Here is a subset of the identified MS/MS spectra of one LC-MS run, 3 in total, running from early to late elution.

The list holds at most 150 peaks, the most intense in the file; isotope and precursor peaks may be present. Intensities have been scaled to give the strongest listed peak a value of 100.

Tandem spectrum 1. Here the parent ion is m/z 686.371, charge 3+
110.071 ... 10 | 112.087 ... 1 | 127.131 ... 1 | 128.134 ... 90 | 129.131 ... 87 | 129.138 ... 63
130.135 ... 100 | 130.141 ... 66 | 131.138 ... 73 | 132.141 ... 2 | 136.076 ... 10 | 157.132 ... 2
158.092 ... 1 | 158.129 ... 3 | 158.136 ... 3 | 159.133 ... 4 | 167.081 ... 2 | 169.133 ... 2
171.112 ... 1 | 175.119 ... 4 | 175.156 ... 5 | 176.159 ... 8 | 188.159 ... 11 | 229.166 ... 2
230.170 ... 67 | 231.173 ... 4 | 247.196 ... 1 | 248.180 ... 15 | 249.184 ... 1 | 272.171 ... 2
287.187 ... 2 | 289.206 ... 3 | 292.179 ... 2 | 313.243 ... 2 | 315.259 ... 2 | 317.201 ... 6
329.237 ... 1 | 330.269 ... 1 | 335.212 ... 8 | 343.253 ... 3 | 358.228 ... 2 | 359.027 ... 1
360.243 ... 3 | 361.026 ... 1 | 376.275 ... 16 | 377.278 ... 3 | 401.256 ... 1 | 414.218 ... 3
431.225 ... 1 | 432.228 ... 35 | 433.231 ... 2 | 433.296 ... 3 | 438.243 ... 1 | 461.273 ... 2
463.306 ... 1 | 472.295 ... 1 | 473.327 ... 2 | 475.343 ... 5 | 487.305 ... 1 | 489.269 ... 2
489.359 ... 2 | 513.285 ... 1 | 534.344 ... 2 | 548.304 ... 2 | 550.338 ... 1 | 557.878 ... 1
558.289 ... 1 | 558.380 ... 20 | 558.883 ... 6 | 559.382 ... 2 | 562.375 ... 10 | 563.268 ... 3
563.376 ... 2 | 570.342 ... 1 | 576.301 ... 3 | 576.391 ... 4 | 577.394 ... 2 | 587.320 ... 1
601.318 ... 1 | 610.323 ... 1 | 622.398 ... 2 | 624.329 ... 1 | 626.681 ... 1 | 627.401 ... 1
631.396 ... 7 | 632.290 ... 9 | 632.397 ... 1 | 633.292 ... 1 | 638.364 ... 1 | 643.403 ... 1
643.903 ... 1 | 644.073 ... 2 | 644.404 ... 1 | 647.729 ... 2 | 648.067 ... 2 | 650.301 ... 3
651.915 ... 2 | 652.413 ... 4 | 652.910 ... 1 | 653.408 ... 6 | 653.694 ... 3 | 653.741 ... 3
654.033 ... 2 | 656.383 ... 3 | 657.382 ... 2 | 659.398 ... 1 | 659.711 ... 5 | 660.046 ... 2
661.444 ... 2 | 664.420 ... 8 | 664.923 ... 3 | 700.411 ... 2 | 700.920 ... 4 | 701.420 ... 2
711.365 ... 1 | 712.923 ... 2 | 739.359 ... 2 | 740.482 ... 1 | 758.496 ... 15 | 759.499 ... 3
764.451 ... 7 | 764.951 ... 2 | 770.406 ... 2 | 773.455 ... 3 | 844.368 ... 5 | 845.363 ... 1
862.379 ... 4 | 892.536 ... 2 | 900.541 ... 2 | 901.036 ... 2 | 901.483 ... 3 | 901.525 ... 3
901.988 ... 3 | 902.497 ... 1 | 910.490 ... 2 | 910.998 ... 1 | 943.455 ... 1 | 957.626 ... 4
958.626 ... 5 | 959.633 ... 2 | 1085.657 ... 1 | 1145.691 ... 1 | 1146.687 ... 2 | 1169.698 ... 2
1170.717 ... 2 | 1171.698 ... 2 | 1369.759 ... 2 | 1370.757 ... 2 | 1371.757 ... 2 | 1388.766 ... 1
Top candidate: [+229.1629]-S[+79.9663]N[+0.9840]MSPDK[+229.1629]PVSVK[+229.1629] - fairly high, 90%
What each peak is:
127.13: tag reporter
128.13: tag reporter
129.13: tag reporter
129.14: tag reporter
130.14: tag reporter
130.14: tag reporter
131.14: tag reporter
132.14: tag reporter 13C
230.17: tag ion
231.17: tag ion 13C
376.28: y1
377.28: y1 13C
414.22: b2-H3PO4
472.30: y9^3
475.34: y2
558.38: y6^2
558.88: y6^2 13C
559.38: y6^2 13C2
562.38: y3
563.38: y3 13C
570.34: internal PDK[+229.1629]
601.32: b7-H3PO4^2
632.29: b4-H3PO4
633.29: b4-H3PO4 13C
650.30: b7^2
661.44: y4
664.42: y8^2
664.92: y8^2 13C
739.36: b9-H2O^2
740.48: y5-H2O
758.50: y5
759.50: y5 13C
764.45: y10-H2O^2
764.95: y10-H2O^2 13C
773.46: y10^2
844.37: b6-H3PO4

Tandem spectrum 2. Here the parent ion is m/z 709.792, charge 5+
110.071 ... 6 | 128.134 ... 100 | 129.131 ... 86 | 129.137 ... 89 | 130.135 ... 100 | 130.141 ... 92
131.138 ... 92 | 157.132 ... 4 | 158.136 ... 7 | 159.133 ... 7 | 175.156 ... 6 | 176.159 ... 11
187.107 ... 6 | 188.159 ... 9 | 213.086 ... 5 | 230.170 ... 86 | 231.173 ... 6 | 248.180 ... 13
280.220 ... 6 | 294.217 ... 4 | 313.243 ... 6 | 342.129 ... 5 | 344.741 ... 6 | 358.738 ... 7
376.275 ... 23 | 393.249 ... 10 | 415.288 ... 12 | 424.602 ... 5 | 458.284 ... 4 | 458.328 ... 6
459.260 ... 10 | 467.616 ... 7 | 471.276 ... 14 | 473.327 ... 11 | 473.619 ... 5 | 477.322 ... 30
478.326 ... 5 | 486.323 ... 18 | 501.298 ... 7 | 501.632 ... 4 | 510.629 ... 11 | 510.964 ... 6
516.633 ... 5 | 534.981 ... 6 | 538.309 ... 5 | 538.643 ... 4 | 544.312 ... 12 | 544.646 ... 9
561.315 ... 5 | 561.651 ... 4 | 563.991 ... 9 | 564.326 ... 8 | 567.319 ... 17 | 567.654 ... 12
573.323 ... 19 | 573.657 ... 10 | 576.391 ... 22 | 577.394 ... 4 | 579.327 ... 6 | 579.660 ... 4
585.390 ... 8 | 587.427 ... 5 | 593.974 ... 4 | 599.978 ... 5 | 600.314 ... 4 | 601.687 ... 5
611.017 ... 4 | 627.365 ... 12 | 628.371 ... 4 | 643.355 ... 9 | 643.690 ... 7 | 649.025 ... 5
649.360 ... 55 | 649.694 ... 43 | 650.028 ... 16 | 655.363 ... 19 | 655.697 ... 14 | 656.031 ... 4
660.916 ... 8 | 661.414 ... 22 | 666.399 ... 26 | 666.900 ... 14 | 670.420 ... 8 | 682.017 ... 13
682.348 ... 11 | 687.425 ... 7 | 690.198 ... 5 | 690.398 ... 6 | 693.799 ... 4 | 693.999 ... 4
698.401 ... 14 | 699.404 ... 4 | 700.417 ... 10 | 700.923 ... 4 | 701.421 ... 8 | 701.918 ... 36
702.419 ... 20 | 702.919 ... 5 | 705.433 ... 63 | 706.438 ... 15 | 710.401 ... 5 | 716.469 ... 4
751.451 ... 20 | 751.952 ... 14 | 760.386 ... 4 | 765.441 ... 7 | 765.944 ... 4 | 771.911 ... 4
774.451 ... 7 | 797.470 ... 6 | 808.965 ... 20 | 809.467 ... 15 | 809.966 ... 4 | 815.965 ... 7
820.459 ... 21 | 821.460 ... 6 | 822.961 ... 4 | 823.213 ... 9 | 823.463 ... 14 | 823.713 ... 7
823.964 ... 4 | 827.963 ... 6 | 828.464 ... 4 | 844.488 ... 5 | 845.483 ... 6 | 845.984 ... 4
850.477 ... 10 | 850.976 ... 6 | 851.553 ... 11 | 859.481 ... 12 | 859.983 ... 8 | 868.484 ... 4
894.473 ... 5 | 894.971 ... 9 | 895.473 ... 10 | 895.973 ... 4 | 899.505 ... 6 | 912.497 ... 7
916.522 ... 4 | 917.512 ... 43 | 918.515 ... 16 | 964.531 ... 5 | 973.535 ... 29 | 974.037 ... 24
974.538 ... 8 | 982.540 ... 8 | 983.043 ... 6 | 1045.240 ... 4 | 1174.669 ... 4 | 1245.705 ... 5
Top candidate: [+229.1629]-K[+229.1629]ESK[+229.1629]EEET[+79.9663]SIDVAGK[+229.1629]PN[+0.9840]EVTK[+229.1629] - fairly high, 90%
What each peak is:
128.13: tag reporter
129.13: tag reporter
129.14: tag reporter
130.14: tag reporter
130.14: tag reporter
131.14: tag reporter
230.17: tag ion
231.17: tag ion 13C
294.22: b1^2
342.13: internal PN[+0.9840]E
358.74: b2^2
376.28: y1
393.25: b3-H2O^2
459.26: y6^2
473.62: b6^3
477.32: y2
478.33: y2 13C
486.32: internal AGK[+229.1629]
501.30: y10^3
501.63: y10^3 13C
516.63: b7^3
576.39: y3
577.39: y3 13C
585.39: internal VAGK[+229.1629]
587.43: b1
627.37: internal GK[+229.1629]PN[+0.9840]
628.37: internal GK[+229.1629]PN[+0.9840] 13C
666.40: y8^2
666.90: y8^2 13C
682.02: b11^3
682.35: b11^3 13C
687.43: y4-H2O
690.20: prec-H3PO4^5
690.40: prec-H3PO4^5 13C
701.92: y9^2
702.42: y9^2 13C
702.92: y9^2 13C2
705.43: y4
706.44: y4 13C
716.47: b2
751.45: y10^2
751.95: y10^2 13C
765.44: b7-H2O^2
765.94: b7-H2O^2 13C
774.45: b7^2
808.97: y11^2
809.47: y11^2 13C
809.97: y11^2 13C2
815.97: b8-H3PO4^2
820.46: y5
821.46: y5 13C
859.48: b9-H3PO4^2
859.98: b9-H3PO4^2 13C
899.51: y6-H2O
917.51: y6
918.52: y6 13C
973.54: b11-H3PO4^2
974.04: b11-H3PO4^2 13C
974.54: b11-H3PO4^2 13C2

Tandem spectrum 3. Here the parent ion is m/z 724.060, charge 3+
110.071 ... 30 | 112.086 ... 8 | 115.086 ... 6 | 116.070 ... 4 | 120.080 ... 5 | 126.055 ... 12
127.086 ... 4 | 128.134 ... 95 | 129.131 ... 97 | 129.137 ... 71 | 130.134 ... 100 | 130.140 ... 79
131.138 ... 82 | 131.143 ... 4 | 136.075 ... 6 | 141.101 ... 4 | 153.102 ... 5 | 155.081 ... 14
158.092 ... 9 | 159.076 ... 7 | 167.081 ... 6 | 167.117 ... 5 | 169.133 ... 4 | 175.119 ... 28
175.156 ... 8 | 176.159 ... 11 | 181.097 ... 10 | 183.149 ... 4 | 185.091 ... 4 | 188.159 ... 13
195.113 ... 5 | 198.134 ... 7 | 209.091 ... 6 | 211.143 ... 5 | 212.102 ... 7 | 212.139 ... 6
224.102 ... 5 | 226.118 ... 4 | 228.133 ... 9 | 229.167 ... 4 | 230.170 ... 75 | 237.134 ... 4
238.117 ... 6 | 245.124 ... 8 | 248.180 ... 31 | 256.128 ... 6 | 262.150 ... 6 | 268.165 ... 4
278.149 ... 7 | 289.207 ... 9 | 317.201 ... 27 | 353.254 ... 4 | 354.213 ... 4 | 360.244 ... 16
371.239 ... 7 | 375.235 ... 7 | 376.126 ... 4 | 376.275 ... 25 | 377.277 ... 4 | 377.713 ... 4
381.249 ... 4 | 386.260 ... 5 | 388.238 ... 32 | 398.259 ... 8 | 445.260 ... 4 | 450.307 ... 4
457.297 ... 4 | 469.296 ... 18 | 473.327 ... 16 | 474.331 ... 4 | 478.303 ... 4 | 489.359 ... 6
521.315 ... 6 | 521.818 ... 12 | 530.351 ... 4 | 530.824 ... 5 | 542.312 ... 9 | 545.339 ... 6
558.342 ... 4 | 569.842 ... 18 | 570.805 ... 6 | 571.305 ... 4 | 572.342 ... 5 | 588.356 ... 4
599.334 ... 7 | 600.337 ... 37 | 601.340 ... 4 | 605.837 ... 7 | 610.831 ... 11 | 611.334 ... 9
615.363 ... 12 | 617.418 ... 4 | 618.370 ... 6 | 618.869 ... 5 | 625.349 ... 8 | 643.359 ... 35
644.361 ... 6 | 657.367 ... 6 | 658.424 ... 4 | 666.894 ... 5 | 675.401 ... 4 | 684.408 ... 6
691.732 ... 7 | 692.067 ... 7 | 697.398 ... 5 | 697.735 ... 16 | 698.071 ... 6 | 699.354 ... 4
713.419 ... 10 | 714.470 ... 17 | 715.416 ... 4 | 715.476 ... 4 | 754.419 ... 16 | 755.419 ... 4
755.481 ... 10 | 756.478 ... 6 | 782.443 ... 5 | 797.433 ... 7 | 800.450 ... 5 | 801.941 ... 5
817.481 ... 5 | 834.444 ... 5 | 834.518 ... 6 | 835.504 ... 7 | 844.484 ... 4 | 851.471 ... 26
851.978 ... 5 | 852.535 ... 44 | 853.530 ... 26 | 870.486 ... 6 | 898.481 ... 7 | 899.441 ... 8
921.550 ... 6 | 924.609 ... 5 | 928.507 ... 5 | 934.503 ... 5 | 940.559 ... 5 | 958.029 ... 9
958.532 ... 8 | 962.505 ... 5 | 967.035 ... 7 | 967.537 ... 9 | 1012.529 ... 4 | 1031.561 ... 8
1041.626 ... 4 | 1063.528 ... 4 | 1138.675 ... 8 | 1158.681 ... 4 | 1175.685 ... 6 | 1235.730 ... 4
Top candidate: [+229.1629]-SAPGTPGTPRS[+79.9663]PPLGLISR - fairly high, 95%
What each peak is:
112.09: immonium R-NH3
128.13: tag reporter
129.13: tag reporter
129.14: tag reporter
130.13: tag reporter
130.14: tag reporter
131.14: tag reporter
131.14: tag reporter
158.09: y1-NH3
175.12: y1
226.12: internal APG
230.17: tag ion
238.12: internal PGT-H2O
245.12: y2-NH3
256.13: internal PGT
262.15: y2
268.17: internal PLG
289.21: a1
317.20: b1
360.24: a2
375.24: y3
381.25: internal PLGL
388.24: b2
457.30: a3
478.30: internal PPLGL
542.31: b4
545.34: y5
610.83: b11-H3PO4^2
611.33: b11-H3PO4^2 13C
615.36: a5
625.35: b5-H2O
643.36: b5
644.36: b5 13C
658.42: y6
666.89: y13-H3PO4^2
715.42: y14-H3PO4^2
755.48: y7
756.48: y7 13C
797.43: b7
834.52: y8-H2O
835.50: y8-NH3
852.54: y8
870.49: a8
898.48: b8
921.55: y9-H3PO4

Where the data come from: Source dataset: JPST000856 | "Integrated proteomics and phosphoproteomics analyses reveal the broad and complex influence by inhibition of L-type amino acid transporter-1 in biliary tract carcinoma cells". Sampled organism(s): Homo sapiens. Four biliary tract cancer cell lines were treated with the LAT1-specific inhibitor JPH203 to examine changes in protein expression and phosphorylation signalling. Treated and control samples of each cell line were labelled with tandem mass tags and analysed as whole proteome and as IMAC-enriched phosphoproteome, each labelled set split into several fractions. Cells treated with JPH203 for 1 day; proteins digested, TMT-labelled, phosphopeptides enriched by immobilized metal affinity chromatography (IMAC) or whole proteome analysed; fractionated; LC-MS/MS on Q Exactive with MS2-based TMT quantitation. The sample: strain: KKU-213; material: biliary tract cancer cells; extract: IMAC phosphopeptide enrichment. Digested with trypsin. The mass spectrometer was Q Exactive.